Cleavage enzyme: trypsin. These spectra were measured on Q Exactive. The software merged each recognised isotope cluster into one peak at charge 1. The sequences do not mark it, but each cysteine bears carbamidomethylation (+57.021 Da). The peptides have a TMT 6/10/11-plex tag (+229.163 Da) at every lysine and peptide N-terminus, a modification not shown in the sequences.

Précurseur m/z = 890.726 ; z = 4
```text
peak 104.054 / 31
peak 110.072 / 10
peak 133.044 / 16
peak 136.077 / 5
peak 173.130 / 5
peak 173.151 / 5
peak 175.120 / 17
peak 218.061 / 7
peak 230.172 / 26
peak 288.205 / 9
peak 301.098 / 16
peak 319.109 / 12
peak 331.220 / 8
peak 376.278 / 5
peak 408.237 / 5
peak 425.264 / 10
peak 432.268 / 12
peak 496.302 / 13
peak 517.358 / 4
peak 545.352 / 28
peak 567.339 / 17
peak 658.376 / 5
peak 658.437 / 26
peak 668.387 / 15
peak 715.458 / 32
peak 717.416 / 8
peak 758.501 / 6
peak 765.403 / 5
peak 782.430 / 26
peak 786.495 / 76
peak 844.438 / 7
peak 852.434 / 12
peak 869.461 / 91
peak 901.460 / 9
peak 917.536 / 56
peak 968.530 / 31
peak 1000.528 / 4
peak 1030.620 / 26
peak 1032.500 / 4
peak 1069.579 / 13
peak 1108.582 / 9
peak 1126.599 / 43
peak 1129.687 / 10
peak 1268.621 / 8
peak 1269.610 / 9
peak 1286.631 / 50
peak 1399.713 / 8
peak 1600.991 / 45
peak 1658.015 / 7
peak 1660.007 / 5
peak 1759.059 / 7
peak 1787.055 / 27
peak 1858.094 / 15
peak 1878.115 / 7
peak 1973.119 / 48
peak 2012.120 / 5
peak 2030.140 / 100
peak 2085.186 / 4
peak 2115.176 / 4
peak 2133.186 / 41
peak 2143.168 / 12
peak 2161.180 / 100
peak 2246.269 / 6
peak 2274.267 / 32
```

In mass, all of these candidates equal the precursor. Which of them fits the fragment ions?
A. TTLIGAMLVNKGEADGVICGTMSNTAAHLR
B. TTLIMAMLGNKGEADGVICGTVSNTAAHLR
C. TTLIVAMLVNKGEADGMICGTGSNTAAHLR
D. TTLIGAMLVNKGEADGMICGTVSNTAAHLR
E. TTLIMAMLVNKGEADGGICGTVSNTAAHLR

D; TTLIGAMLVNKGEADGMICGTVSNTAAHLR.

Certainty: 99%
Assignments:
  175.120 y1
  288.205 y2
  425.264 y3
  496.302 y4
  567.339 y5
  668.387 y6
  782.430 y7
  869.461 y8
  968.530 y9
  1069.579 y10
  1126.599 y11
  1286.631 y12
  1399.713 y13
  331.220 b1
  432.268 b2
  545.352 b3
  658.437 b4
  715.458 b5
  786.495 b6
  917.536 b7
  1030.620 b8
  1129.687 b9
  1600.991 b11
  1658.015 b12
  1787.055 b13
  1858.094 b14
  1973.119 b15
  2030.140 b16
  2161.180 b17
  2274.267 b18
  408.237 y3-NH3
  765.403 y7-NH3
  852.434 y8-NH3
  1108.582 y11-H2O
  1268.621 y12-H2O
  1269.610 y12-NH3
  2012.120 b16-H2O
  2143.168 b17-H2O
  517.358 a3
  758.501 a6
  1759.059 a13
  2133.186 a17
  2246.269 a18
  218.061 internal CG
  301.098 internal CGT-H2O
  319.109 internal CGT
  658.376 internal NKGE
  104.054 M immonium
  110.072 H immonium
  133.044 C(cam) immonium
  230.172 cleaved tag